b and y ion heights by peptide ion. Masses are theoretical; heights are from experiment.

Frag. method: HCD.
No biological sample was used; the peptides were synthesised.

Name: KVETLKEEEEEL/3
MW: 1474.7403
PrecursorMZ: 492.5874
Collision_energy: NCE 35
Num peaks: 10
132.102 100 y1
228.171 10 b2
357.213 12 b3
414.745 4 b7²⁺
458.261 9 b4
479.266 4 b8²⁺
543.787 13 b9²⁺
571.345 21 b5
608.309 15 b10²⁺
699.440 7 b6

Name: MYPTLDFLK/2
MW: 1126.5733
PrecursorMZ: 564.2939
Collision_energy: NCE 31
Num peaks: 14
147.113 7 y1
260.197 3 y2
295.111 14 b2
368.716 1 y6²⁺
392.164 1 b3
407.265 11 y3
417.242 100 y7²⁺
493.212 1 b4
498.774 3 y8²⁺
522.292 7 y4
635.376 16 y5
736.424 23 y6
833.477 85 y7
996.540 4 y8

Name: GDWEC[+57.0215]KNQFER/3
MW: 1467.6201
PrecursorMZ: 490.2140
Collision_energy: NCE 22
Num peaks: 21
173.056 22 b2
175.119 5 y1
226.119 1 y3²⁺
290.148 2 y4²⁺
304.162 11 y2
359.135 10 b3
411.217 10 y6²⁺
445.677 5 b7²⁺
451.230 34 y3
488.178 6 b4
491.232 86 y7²⁺
509.706 7 b8²⁺
555.753 77 y8²⁺
579.289 9 y4
583.240 2 b9²⁺
648.793 100 y9²⁺
693.331 8 y5
776.303 1 b6
821.426 1 y6
890.346 4 b7
981.457 1 y7

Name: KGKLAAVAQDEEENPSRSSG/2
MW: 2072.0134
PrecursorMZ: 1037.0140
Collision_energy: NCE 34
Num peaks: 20
186.124 39 b2
314.219 79 b3
427.303 35 b4
498.340 62 b5
569.377 75 b6
590.289 77 y6
668.445 100 b7
704.332 65 y7
739.482 36 b8
833.375 33 y8
867.541 9 b9
944.456 22 y18²⁺
982.568 19 b10
1091.460 66 y10
1206.487 25 y11
1334.546 32 y12
1405.583 77 y13
1483.739 11 b14
1504.651 20 y14
1575.688 11 y15

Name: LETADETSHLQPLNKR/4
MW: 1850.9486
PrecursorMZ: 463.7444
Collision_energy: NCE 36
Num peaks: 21
175.119 21 y1
243.134 21 b2
303.214 5 y2
314.200 8 y5²⁺
335.870 1 y8³⁺
344.182 1 b3
417.257 17 y3
503.301 19 y8²⁺
530.341 8 y4
546.817 11 y9²⁺
597.341 14 y10²⁺
627.394 100 y5
661.862 13 y11²⁺
719.376 32 y12²⁺
754.894 15 y13²⁺
755.452 45 y6
805.418 1 y14²⁺
868.536 42 y7
1005.595 11 y8
1092.627 6 y9
1193.675 1 y10

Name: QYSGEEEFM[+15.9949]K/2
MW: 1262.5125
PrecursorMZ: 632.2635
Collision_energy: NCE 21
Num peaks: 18
147.113 24 y1
292.129 47 b2
294.148 17 y2
379.161 11 b3
441.217 31 y3
443.187 8 y7²⁺
486.703 79 y8²⁺
565.225 4 b5
568.234 6 y9²⁺
570.259 38 y4
694.268 1 b6
699.302 74 y5
823.310 1 b7
828.344 18 y6
885.366 45 y7
972.398 100 y8
1117.414 3 b9
1135.461 7 y9

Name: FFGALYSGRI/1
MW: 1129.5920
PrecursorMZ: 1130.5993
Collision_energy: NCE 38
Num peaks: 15
288.203 3 y2
295.144 28 b2
345.224 5 y3
352.166 100 b3
423.203 41 b4
432.257 5 y4
536.287 9 b5
595.320 7 y5
699.350 3 b6
708.404 2 y6
779.441 1 y7
786.382 1 b7
836.462 2 y8
983.531 2 y9
999.505 8 b9

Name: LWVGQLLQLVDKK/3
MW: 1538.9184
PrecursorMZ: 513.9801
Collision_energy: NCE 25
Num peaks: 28
138.108 1 y2²⁺
147.113 1 y1
245.155 1 y4²⁺
275.208 6 y2
300.171 23 b2
301.697 1 y5²⁺
365.727 1 y6²⁺
390.235 2 y3
399.239 2 b3
422.269 1 y7²⁺
478.811 1 y8²⁺
489.303 2 y4
542.840 2 y9²⁺
571.351 24 y10²⁺
584.319 1 b5
602.387 3 y5
620.885 100 y11²⁺
697.403 3 b6
697.414 3 b12²⁺
713.924 23 y12²⁺
730.446 4 y6
810.487 1 b7
843.530 2 y7
938.546 1 b8
956.614 1 y8
1051.630 1 b9
1084.672 1 y9
1141.694 1 y10

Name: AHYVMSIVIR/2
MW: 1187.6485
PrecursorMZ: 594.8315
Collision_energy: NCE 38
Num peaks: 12
175.119 18 y1
209.103 100 b2
288.203 1 y2
372.167 36 b3
387.271 3 y3
471.235 3 b4
500.355 2 y4
559.313 4 y9²⁺
587.388 11 y5
718.428 33 y6
817.496 53 y7
980.560 93 y8

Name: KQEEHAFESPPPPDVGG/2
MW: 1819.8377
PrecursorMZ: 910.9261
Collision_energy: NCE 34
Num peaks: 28
133.061 1 y2
232.129 5 y3
257.161 1 b2
347.156 1 y4
386.203 2 b3
444.209 20 y5
500.230 2 b8²⁺
515.246 3 b4
541.262 100 y6
543.746 9 b9²⁺
592.273 27 b10²⁺
638.314 49 y7
640.799 29 b11²⁺
652.305 11 b5
689.325 10 b12²⁺
723.342 15 b6
735.367 42 y8
737.852 2 b13²⁺
795.365 4 b14²⁺
822.399 2 y9
844.899 2 b15²⁺
870.410 8 b7
873.410 1 b16²⁺
999.453 10 b8
1086.485 20 b9
1183.538 9 b10
1280.591 7 b11
1377.643 1 b12